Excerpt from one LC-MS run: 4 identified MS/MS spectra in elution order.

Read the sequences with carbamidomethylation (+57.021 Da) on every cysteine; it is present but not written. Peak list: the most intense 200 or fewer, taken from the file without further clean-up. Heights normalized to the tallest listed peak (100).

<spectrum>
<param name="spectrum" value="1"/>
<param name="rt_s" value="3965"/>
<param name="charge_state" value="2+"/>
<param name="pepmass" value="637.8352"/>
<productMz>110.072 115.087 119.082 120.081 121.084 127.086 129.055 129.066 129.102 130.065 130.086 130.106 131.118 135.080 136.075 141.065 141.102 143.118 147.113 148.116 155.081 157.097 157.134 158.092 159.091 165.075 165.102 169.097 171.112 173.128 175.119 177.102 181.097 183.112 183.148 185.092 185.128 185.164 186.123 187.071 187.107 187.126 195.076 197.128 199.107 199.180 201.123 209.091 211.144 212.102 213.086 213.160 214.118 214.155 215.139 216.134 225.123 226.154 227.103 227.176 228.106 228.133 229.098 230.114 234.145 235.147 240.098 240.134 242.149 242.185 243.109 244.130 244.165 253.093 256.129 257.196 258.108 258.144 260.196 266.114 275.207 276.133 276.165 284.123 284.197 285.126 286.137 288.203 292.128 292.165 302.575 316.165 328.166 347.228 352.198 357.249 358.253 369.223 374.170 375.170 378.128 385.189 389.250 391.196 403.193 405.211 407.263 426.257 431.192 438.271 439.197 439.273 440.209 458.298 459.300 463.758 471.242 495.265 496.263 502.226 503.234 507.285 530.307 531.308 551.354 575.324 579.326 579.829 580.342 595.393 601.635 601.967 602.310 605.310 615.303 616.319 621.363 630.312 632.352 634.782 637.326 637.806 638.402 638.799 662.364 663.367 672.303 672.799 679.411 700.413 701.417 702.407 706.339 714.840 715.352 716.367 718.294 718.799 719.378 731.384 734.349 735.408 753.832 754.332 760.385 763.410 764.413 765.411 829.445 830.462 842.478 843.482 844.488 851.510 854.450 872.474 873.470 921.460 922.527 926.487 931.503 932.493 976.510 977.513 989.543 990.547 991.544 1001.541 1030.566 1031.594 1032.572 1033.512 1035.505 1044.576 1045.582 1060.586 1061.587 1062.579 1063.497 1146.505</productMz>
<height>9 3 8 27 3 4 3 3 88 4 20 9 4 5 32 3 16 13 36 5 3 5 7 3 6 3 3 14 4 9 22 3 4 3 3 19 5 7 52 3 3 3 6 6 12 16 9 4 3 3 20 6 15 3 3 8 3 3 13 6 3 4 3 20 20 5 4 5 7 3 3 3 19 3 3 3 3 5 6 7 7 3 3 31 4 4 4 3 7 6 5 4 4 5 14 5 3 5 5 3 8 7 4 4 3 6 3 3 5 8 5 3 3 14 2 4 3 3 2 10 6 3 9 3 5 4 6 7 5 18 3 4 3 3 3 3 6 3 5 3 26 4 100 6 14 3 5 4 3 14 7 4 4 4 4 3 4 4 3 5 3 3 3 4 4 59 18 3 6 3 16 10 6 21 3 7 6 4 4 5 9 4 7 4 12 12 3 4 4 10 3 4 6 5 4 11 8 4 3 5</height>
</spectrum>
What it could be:
1. DPAFYQLYKK with an M+2 precursor (99%)
Ions assigned: 129.10 y1-H2O | 147.11 y1 | 136.08 immonium Y | 284.12 b3 | 120.08 immonium F | 130.09 y1-NH3 | 213.09 b2 | 185.09 a2 | 842.48 y6 | 989.54 y7 | 990.55 y7 isotope | 1060.59 y8 | 843.48 y6 isotope | 130.11 y1-H2O isotope | 1061.59 y8 isotope | 438.27 y3 | 275.21 y2 | 266.11 b3-H2O | 579.83 y9²⁺ isotope | 195.08 b2-H2O | 405.21 YQL internal | 844.49 y6 2nd isotope | 579.33 y9²⁺ | 439.20 FYQ internal | 431.19 b4 | 551.35 y4 | 148.12 y1 isotope | 285.13 b3 isotope | 316.17 PAF internal | 679.41 y5 | 256.13 a3 | 439.27 y3 isotope | 121.08 immonium F isotope | 991.54 y7 2nd isotope | 257.20 y2-H2O

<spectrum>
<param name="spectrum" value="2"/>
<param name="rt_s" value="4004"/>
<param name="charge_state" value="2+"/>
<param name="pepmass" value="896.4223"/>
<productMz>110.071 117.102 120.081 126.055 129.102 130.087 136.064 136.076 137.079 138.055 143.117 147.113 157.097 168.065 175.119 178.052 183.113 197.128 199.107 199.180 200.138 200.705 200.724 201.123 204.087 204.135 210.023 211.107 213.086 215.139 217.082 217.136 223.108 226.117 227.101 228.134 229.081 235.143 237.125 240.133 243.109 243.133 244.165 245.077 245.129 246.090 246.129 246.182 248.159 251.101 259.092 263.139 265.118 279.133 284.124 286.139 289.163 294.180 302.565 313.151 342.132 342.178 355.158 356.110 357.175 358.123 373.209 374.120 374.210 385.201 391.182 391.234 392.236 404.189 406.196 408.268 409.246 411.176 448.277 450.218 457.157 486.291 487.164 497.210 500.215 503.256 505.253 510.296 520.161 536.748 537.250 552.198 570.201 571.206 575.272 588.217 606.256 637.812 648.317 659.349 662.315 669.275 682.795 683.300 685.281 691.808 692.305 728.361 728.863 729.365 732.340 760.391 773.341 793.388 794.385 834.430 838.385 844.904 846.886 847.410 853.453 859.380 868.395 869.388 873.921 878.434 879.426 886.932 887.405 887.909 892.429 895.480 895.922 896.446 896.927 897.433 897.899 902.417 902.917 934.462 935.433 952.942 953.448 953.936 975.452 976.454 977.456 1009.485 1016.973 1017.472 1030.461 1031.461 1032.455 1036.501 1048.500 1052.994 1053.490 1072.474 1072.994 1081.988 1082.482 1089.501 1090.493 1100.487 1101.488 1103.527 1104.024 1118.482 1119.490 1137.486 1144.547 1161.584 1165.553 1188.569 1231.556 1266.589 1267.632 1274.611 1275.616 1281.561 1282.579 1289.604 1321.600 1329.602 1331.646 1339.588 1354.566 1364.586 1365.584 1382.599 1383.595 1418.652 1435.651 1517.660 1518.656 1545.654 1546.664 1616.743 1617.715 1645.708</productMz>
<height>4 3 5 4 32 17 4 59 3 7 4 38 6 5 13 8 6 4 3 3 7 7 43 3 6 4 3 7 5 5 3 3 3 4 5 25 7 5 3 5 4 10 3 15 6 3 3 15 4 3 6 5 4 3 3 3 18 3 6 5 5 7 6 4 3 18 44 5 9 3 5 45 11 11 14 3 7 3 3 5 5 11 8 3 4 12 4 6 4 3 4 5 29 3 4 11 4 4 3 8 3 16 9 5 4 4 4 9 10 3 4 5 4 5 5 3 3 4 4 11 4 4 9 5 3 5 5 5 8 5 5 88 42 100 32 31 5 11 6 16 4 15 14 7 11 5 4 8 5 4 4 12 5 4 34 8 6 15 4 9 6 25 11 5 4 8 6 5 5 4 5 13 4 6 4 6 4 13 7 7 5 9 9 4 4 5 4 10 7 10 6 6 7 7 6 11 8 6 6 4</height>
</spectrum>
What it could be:
1. YGDNRYVYSYTYVK with an M+1 precursor (99%)
Ions assigned: 136.08 immonium Y | 391.23 y3-H2O | 895.92 p²⁺ | 147.11 y1 | 129.10 y1-H2O | 130.09 y1-NH3 | 246.18 y2 | 1031.46 b8 | 503.26 y8-NH3²⁺ | 392.24 y3-H2O isotope | 1545.65 b12 | 1090.49 a9 | 1364.59 b11-H2O | 728.86 y11²⁺ isotope | 1382.60 b11 | 868.40 b7 | 682.80 b11-H2O²⁺ | 728.36 y11²⁺ | 887.41 p-NH3²⁺ | 1546.66 b12 isotope | 1365.58 b11-H2O isotope | 409.25 y3 | 1281.56 b10 | 1383.60 b11 isotope | 510.30 y4 | 683.30 b11-H2O²⁺ isotope | 1100.49 b9-H2O | 1119.49 b9 isotope | 760.39 y6 | 1118.48 b9 | 1032.46 b8 isotope | 886.93 p-H2O²⁺ | 887.91 p-NH3²⁺ isotope | 692.31 b11²⁺ isotope | 1101.49 b9-H2O isotope | 691.81 b11²⁺ | 606.26 b5 | 773.34 b12²⁺ | 729.37 y11²⁺ 2nd isotope | 137.08 immonium Y isotope

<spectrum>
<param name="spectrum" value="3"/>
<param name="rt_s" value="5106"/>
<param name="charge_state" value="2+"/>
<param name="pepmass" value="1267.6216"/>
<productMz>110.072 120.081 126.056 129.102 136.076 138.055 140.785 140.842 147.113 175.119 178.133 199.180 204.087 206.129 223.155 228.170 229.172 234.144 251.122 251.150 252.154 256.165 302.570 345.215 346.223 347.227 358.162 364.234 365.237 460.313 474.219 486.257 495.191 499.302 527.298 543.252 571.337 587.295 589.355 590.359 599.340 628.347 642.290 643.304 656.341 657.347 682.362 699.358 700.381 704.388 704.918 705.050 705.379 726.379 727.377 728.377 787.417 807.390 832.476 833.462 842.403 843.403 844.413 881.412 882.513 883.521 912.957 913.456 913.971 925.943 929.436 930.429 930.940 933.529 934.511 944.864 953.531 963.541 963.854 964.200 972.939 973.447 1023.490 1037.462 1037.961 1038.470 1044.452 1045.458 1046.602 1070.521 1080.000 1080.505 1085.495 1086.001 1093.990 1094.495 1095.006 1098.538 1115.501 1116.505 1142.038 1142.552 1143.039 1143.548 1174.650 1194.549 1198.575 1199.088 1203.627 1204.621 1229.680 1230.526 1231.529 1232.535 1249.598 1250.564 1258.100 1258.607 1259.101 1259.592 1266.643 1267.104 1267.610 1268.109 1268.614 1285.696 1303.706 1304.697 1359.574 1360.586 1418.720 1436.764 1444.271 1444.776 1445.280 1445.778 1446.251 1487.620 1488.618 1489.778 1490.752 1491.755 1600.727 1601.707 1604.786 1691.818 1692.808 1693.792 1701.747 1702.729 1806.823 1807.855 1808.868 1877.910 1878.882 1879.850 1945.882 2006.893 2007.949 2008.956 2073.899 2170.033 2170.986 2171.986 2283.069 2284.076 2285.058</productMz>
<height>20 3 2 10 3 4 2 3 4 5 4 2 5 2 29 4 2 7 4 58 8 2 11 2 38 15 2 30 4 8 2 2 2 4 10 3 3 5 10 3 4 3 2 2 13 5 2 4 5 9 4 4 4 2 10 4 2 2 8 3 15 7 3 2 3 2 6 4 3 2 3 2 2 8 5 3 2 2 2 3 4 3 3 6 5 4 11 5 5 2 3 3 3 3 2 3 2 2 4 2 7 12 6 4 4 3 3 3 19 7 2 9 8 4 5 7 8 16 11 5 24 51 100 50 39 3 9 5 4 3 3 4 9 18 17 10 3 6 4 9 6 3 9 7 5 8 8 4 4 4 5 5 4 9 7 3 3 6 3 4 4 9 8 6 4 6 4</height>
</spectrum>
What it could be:
1. HLIYEADSDADEQLTKDEILSK with an M+1 precursor (99%)
Source protein: Reticulocalbin-3 (GEV33_013324, A0A8J6L2S1)
Protein positions: 351-372
Organism: Tenebrio molitor
Ions assigned: 251.15 b2 | 346.22 b3-H2O | 364.23 b3 | 223.16 a2 | 110.07 immonium H | 1258.61 p-NH3²⁺ | 347.23 b3-H2O isotope | 842.40 b7 | 656.34 b5 | 1044.45 b9 | 1259.10 p-NH3²⁺ isotope | 527.30 b4 | 589.36 y5 | 727.38 b6 | 129.10 y1-H2O | 704.39 y6 | 1489.78 y13 | 2170.03 y19 | 1600.73 b14 | 1303.71 y11 | 1877.91 y17 | 1230.53 b11 | 933.53 y8 | 832.48 y7 | 1691.82 y15 | 1692.81 y15 isotope | 252.15 b2 isotope | 460.31 y4 | 1231.53 b11 isotope | 1258.10 p-H2O²⁺ | 1142.04 y20²⁺ | 234.14 y2 | 843.40 b7 isotope | 1037.46 b18²⁺ | 1487.62 b13 | 2284.08 y20 isotope | 1806.82 y16 | 1046.60 y9 | 1045.46 b9 isotope | 657.35 b5 isotope | 1604.79 y14 | 1037.96 b18²⁺ isotope | 365.24 b3 isotope | 728.38 b6 isotope | 1232.54 b11 2nd isotope | 1115.50 b10 | 1701.75 b15 | 1488.62 b13 isotope | 972.94 b17²⁺ | 1174.65 y10 | 1359.57 b12 | 1038.47 b18²⁺ 2nd isotope | 2283.07 y20 | 499.30 a4 | 2073.90 b18 | 147.11 y1 | 1360.59 b12 isotope | 1418.72 y12 | 1086.00 y19²⁺ isotope | 628.35 a5 | 590.36 y5 isotope | 929.44 b8 | 136.08 immonium Y | 1285.70 y11-H2O | 1198.58 y21²⁺ | 973.45 b17²⁺ isotope | 1085.50 y19²⁺ | 1094.50 b19²⁺ isotope | 844.41 b7 2nd isotope | 571.34 y5-H2O | 1095.01 b19²⁺ 2nd isotope | 486.26 KDEI internal | 1093.99 b19²⁺ | 358.16 DEI internal | 1116.51 b10 isotope | 474.22 TKDE internal

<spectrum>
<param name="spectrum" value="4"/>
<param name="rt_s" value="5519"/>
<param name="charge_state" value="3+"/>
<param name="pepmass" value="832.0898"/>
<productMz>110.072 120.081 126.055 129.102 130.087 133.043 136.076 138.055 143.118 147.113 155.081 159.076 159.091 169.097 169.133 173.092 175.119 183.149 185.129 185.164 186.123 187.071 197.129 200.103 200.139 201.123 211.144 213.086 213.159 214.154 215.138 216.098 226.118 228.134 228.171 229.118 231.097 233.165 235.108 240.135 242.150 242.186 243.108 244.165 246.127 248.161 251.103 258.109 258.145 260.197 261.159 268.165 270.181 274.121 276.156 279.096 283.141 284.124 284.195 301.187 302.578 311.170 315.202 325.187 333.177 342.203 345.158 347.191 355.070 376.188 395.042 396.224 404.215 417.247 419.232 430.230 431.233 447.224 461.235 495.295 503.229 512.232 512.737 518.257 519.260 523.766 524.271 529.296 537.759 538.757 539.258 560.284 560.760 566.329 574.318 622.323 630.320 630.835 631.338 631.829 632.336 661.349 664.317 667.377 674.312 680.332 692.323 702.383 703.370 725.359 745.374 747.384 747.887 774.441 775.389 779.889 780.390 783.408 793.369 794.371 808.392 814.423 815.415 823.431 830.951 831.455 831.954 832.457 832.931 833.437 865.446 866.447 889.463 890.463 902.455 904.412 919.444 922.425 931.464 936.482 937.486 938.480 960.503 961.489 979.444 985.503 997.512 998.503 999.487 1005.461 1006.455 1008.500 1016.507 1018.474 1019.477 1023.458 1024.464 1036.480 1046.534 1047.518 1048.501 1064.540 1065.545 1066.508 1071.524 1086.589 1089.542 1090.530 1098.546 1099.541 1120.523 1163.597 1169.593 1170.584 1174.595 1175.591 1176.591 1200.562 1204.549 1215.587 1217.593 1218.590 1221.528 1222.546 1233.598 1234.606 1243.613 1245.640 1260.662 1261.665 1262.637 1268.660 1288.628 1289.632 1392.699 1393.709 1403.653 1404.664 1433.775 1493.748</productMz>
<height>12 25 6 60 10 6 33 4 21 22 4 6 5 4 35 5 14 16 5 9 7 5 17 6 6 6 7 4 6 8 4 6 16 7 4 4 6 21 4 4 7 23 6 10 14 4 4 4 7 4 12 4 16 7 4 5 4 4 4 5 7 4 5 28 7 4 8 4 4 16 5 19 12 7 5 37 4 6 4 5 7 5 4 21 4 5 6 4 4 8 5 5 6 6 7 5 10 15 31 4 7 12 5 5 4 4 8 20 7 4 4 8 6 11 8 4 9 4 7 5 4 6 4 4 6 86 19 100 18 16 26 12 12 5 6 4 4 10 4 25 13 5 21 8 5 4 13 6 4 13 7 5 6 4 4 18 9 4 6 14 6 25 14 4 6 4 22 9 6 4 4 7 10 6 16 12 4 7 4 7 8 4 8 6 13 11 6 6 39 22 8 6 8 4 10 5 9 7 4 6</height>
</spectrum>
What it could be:
1. YDGKEVTETPIPVQAYAIGNAEK with an M+1 precursor (98%)
Source protein: Calponin-homology (CH) domain-containing protein (GEV33_006062, A0A8J6HDC3)
Protein positions: 1514-1536
Organism: Tenebrio molitor
Ions assigned: 129.10 y1-H2O | 1260.66 y12 | 136.08 immonium Y | 631.34 y6 | 325.19 PVQ internal | 865.45 y8 | 936.48 y9 | 1064.54 y10 | 147.11 y1 | 1261.67 y12 isotope | 518.26 y5 | 702.38 y7 | 396.22 PVQA internal | 1023.46 b9 | 630.84 y12²⁺ | 1065.55 y10 isotope | 1047.52 y10-NH3 | 937.49 y9 isotope | 1005.46 b9-H2O | 1233.60 b11 | 866.45 y8 isotope | 1234.61 b11 isotope | 130.09 y1-NH3 | 922.43 b8 | 630.32 PVQAYA internal | 1024.46 b9 isotope | 692.32 b6 | 242.15 AIG internal | 1163.60 y11 | 503.23 b9-H2O²⁺ | 1215.59 b11-H2O | 632.34 y6 isotope | 258.15 y2-H2O | 793.37 b7 | 560.76 b10²⁺ | 243.11 GNA internal | 1046.53 y10-H2O | 524.27 y10-H2O²⁺ isotope | 1243.61 y12-NH3 | 622.32 y12-NH3²⁺ | 419.23 AYAI internal | 512.23 b9²⁺ | 279.10 b2 | 523.77 y10-H2O²⁺ | 794.37 b7 isotope | 1008.50 b19-NH3²⁺ | 461.24 y4 | 519.26 y5 isotope | 276.16 y2 | 1120.52 b10 | 919.44 y9-NH3 | 904.41 b8-H2O | 674.31 b6-H2O | 251.10 a2 | 347.19 y3 | 512.74 b9²⁺ isotope

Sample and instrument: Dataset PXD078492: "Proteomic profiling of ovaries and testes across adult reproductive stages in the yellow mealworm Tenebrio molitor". Sample source (organism): Tenebrio molitor. The study profiles the proteomes of adult yellow mealworm gonads to follow reproductive ageing. Ovaries and testes were taken from one eclosion cohort at 1, 20 and 50 days after eclosion: newly emerged adults, peak oviposition and post-peak. Sample details: material: ovary; time: 1 days post-eclosion. The protease used was trypsin. MS instrument: Q Exactive HF | fragmentation: HCD.